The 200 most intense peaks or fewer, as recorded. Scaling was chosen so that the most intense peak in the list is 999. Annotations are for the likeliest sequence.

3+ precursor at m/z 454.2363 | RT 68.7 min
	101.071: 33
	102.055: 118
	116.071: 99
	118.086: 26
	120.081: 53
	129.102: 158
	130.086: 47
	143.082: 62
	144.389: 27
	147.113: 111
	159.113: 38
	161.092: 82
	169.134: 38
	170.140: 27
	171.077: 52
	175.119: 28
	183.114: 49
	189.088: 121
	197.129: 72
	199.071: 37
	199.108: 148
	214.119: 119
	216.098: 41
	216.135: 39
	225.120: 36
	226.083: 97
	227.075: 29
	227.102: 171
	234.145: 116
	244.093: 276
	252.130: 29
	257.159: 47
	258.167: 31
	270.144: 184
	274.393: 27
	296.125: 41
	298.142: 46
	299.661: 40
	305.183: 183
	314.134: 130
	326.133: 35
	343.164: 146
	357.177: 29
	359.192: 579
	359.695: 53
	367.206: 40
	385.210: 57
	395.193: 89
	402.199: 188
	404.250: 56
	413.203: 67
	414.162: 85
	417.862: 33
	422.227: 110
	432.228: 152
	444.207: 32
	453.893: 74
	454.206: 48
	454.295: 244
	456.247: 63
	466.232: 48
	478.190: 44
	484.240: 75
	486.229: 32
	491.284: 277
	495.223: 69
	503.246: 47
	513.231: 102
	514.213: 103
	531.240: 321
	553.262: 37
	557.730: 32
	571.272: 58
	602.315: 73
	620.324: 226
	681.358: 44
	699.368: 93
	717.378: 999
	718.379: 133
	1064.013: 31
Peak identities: 147.113 -> y1, 234.145 -> y2, 305.183 -> y3, 404.250 -> y4, 491.284 -> y5, 620.324 -> y6, 717.378 -> y7, 359.192 -> y7++, 189.088 -> b2, 402.199 -> b4, 531.240 -> b5, 129.102 -> y1-H2O, 130.086 -> y1-NH3, 216.135 -> y2-H2O, 602.315 -> y6-H2O, 699.368 -> y7-H2O, 171.077 -> b2-H2O, 270.144 -> b3-H2O, 513.231 -> b5-H2O, 514.213 -> b5-NH3, 161.092 -> a2, 503.246 -> a5, 199.108 -> int. PE-CO, 214.119 -> int. VN, 216.098 -> int. NE-CO, 226.083 -> int. NE-H2O, 227.102 -> int. PE, 244.093 -> int. NE, 296.125 -> int. PES-H2O, 314.134 -> int. PES, 343.164 -> int. VNE, 357.177 -> int. NEI, 413.203 -> int. PESV, 444.207 -> int. TVNE, 456.247 -> int. VNEI, 484.240 -> int. PESVA, 571.272 -> int. PESVAS, 102.055 -> imm. E, 359.695 -> y7++ isotope, 718.379 -> y7 isotope
Plausible peptides: {"STVNEIPESVASK": 0.99}
Molecular formula: C57H97N15O23
Theoretical neutral mass: 1359.6882 Da
Precursor error: -0.8 ppm
Matched intensity: 73%
Bonds covered: 10 of 12
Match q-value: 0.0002
Protein: Large ribosomal subunit protein mL44 (MRPL3, P36516)
Species: Saccharomyces cerevisiae
Neutral mass: 1359.687 Da

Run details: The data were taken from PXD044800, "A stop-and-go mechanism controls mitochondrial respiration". Sample origin: Saccharomyces cerevisiae. Conditions of this sample: material: mitochondria. Digestion of the proteins employed trypsin. Instrument for these spectra: Orbitrap Exploris 480.